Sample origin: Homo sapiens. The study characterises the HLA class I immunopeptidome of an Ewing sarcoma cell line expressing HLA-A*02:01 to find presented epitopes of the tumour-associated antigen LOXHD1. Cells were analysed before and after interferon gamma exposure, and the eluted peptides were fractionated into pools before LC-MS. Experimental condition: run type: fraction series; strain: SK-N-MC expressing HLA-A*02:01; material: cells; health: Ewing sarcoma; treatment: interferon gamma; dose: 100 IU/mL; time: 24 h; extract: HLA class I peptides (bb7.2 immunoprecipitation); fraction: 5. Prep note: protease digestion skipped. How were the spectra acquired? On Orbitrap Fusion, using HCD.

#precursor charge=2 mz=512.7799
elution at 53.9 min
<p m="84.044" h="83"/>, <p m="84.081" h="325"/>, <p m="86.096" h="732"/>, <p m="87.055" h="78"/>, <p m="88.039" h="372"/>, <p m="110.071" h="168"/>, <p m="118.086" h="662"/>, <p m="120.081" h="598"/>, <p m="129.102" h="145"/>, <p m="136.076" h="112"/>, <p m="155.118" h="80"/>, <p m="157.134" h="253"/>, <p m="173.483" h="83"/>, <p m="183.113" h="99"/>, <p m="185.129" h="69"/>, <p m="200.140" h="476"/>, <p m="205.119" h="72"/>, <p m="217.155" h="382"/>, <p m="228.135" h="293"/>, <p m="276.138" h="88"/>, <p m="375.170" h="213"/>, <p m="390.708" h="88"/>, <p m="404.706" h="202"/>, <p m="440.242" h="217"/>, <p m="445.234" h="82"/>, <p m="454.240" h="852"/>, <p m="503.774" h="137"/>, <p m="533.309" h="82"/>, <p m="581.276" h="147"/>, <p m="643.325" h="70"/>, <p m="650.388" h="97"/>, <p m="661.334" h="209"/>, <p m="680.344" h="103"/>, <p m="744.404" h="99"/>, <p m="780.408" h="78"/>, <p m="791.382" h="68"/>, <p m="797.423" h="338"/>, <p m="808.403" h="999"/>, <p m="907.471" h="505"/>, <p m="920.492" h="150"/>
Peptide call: NLM[Oxidation]KSAFVV
Est. probability: 99%
Alternatives: none found
Theoretical neutral mass: 1023.5423 Da; Precursor error: +2.9 ppm; Explained intensity: 77%; Taxon: Homo sapiens; Observed mass: 1023.545 Da; Order not shown by the fragments: N1-L2, K4-A6
What each peak is:
* 118.09 = y1 +V
* 217.16 = y2 +V
* 650.39 = y6
* 797.42 = y7 +M[Oxidation]
* 228.14 = b2 +NL
* 375.17 = b3 +M[Oxidation]
* 661.33 = b6 +KSA
* 808.40 = b7 +F
* 404.71 = b7++
* 907.47 = b8 +V
* 454.24 = b8++
* 643.33 = b6-H2O
* 744.40 = b7-CH4SO
* 791.38 = b7-NH3
* 445.23 = b8-H2O++
* 87.06 = a1
* 200.14 = a2
* 780.41 = a7
* 503.77 = precursor-H2O++
* 276.14 = int M[Oxidation]K
* 84.08 = K-NH3 immonium
* 86.10 = L/I immonium
* 120.08 = F immonium